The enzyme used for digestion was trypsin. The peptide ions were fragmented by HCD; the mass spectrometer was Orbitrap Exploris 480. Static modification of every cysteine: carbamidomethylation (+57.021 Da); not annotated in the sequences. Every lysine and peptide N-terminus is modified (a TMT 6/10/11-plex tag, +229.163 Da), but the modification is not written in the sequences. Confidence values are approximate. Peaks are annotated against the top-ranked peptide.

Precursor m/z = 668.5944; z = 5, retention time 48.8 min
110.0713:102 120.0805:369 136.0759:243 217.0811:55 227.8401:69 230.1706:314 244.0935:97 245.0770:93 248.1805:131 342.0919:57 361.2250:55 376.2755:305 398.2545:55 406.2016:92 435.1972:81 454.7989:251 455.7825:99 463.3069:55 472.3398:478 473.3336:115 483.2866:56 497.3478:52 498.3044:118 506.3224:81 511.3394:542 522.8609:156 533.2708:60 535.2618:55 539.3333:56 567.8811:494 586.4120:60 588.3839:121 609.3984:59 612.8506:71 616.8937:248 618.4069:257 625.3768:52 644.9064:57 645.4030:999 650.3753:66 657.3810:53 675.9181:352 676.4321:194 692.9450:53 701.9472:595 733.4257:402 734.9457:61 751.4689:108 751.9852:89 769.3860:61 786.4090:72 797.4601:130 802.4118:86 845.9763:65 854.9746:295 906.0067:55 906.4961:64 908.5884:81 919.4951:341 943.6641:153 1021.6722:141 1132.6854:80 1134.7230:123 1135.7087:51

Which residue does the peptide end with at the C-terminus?
Lysine, written K.

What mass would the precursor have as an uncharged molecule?
First m/z − 1.00728, then × 5: 3337.936 Da.

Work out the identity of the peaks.
376.2755 is y1, 943.6641 is y4, 472.3398 is y4++, 522.8609 is y5++, 588.3839 is y6++, 616.8937 is y7++, 645.4030 is y8++, 701.9472 is y9++, 398.2545 is b5++, 908.5884 is b6, 454.7989 is b6++, 1021.6722 is b7, 511.3394 is b7++, 567.8811 is b8++, 618.4069 is b9++, 675.9181 is b10++, 733.4257 is b11++, 797.4601 is b12++, 854.9746 is b13++, 919.4951 is b14++, 692.9450 is y9-H2O++, 609.3984 is b9-H2O++, 845.9763 is b13-H2O++, 217.0811 is int(TD), 244.0935 is int(DQ), 245.0770 is int(DE), 230.1706 is intact tag

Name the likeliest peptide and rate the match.
RPNVVLLLTDDQDEVLGGMTPLKK
Match probability: 98%